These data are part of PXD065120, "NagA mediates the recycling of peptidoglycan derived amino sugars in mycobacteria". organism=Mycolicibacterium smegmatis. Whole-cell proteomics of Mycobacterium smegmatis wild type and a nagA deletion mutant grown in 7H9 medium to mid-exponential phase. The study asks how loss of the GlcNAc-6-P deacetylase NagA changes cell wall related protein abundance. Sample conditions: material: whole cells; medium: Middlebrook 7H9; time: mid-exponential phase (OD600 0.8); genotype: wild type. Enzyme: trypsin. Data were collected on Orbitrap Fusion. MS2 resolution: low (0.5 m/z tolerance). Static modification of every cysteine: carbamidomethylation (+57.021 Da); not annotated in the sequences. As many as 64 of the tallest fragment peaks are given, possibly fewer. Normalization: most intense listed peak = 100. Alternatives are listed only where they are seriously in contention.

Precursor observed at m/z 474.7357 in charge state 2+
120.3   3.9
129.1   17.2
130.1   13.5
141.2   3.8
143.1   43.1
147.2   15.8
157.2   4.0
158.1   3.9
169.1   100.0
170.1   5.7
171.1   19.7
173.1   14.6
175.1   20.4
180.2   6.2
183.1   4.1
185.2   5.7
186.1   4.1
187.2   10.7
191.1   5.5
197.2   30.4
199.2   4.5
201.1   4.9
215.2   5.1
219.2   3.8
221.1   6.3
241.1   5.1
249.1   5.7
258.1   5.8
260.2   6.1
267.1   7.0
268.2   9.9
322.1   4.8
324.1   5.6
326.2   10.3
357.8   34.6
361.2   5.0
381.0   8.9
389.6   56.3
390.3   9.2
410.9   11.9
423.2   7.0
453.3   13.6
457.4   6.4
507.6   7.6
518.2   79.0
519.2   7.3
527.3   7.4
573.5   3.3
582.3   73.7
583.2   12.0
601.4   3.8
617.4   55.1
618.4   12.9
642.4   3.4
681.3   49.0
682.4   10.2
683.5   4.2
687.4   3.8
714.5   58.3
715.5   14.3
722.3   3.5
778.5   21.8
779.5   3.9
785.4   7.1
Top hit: VAPVEMM[+15.9949]R (fair); alternatively VAPVEM[+15.9949]MR (speculative)
Organism: Mycolicibacterium smegmatis
Fragment annotation (top candidate):
  175.1 y1
  322.1 y2
  453.3 y3
  582.3 y4
  681.3 y5
  778.5 y6
  389.6 y6^2
  171.1 b2
  268.2 b3
  157.2 y1-18
  143.1 a2
  583.2 y4 M+1
  682.4 y5 M+1
  779.5 y6 M+1